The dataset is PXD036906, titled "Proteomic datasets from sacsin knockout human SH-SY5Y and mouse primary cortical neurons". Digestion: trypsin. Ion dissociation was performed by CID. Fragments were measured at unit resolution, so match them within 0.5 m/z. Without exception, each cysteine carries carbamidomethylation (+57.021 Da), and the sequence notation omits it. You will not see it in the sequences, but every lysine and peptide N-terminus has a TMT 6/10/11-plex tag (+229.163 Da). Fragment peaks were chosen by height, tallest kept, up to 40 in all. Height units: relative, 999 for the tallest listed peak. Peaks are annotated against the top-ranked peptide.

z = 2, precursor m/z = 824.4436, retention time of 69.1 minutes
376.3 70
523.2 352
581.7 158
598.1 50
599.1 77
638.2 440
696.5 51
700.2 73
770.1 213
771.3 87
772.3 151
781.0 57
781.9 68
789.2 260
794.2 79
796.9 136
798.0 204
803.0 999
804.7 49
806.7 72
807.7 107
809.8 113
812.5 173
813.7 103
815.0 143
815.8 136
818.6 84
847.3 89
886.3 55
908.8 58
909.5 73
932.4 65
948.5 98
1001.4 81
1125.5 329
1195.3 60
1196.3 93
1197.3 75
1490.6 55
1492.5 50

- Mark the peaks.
  - y(1) +K, 376.3
- y(2) +F, 523.2
- y(3) +D, 638.2
- y(5) +FY, 948.5
- y(7)(2+) +NV, 581.7
- b(4), 700.2
- b(5) +F, 847.3
- b(7) +YD, 1125.5

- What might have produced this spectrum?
  1. EQNVFYDFK - 99%

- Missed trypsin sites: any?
  It has none.

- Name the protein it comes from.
  Kelch repeat and BTB domain-containing protein 3 (Kbtbd3, Q8BHI4), residues 43 to 51.